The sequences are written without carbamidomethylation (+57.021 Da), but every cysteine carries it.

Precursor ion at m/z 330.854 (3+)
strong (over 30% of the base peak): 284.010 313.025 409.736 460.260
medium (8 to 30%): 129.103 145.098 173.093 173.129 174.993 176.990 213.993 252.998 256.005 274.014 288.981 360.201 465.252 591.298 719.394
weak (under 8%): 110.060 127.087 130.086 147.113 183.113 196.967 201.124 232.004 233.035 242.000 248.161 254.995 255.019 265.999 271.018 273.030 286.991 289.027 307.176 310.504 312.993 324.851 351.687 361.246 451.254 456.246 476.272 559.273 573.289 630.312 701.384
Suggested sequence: ATVKDDLTK - 99%
Modifications: none
Elemental formula: C42H75N11O16
Calculated monoisotopic mass: 989.5393 Da
Intensity explained: 42%
Backbone bonds with an ion: 8 of 8
Taxon: Homo sapiens
Observed mass: 989.540 Da
Order not fixed by the main ion series: none
Fragment annotation: 147.113 [y1] | 248.161 [y2] | 361.246 [y3] | 476.272 [y4] | 591.298 [y5] | 719.394 [y6] | 360.201 [y6²⁺] | 409.736 [y7²⁺] | 460.260 [y8²⁺] | 307.176 [y8³⁺] | 173.093 [b2] | 630.312 [b6] | 129.103 [y1-H2O] | 130.086 [y1-NH3] | 573.289 [y5-H2O] | 701.384 [y6-H2O] | 351.687 [y6-NH3²⁺] | 451.254 [y8-H2O²⁺] | 145.098 [a2] | 324.851 [prec-H2O³⁺]

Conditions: The sample originates from Homo sapiens. The proteins were cleaved with trypsin. The technique used to fragment the peptides was HCD.